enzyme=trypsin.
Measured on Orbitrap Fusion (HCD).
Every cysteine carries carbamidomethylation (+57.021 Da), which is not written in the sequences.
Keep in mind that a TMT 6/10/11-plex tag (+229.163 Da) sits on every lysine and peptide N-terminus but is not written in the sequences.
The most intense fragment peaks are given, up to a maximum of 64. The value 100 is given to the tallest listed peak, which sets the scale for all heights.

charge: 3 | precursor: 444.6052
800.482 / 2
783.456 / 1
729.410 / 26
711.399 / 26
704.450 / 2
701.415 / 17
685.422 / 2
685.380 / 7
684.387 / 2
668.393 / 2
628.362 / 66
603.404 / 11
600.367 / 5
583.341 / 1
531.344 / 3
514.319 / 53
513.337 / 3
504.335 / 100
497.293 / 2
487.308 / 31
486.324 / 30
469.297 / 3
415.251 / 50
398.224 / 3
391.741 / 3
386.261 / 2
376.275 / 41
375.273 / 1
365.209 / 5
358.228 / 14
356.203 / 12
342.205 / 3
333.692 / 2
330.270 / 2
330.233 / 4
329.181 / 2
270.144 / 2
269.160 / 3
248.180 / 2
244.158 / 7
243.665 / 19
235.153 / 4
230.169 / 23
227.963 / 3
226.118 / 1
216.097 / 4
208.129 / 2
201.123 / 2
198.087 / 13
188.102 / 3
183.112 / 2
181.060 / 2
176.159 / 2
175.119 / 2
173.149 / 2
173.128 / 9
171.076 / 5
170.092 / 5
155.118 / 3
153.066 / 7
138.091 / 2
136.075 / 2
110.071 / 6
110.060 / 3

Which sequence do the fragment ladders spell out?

Precursor m/z = 444.6052, charge = 3+, neutral mass = 1330.794 Da.

The y series goes from the C-terminus, and its starting value is water plus a proton (19.018):
y1 376.275: +357.257 = K(+229.16)
y2 504.335: +128.060 = Q
y3 603.404: +99.069 = V
y4 704.450: +101.046 = T
Subtract the last y ion from the whole peptide (MH+): 627.35 = a gap (residues unknown)

The b series is read from the N-terminus and starts from a proton (1.007):
b1 358.228: +357.221 = Q with the terminal +229.16
b2 415.251: +57.023 = G
b3 514.319: +99.068 = V
b4 628.362: +114.043 = N
b5 729.410: +101.048 = T
Last b ion to whole peptide (MH+, less water): 584.38 = a gap (residues unknown)

Record: peptide QGVNTVQK, matched; mass 1330.797 Da, calculated.

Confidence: 99%
Identified fragments: 376.275 (y1), 504.335 (y2), 603.404 (y3), 704.450 (y4), 358.228 (b1), 415.251 (b2), 514.319 (b3), 628.362 (b4), 729.410 (b5), 487.308 (y2-NH3), 244.158 (y2-NH3 2+), 800.482 (y5-H2O), 398.224 (b2-NH3), 497.293 (b3-NH3), 711.399 (b5-H2O), 330.233 (a1), 486.324 (a3), 600.367 (a4), 701.415 (a5), 173.128 (internal TV-CO), 183.112 (internal TV-H2O), 188.102 (internal NT-CO), 198.087 (internal NT-H2O), 201.123 (internal TV), 216.097 (internal NT), 329.181 (internal TVQ), 230.169 (intact tag)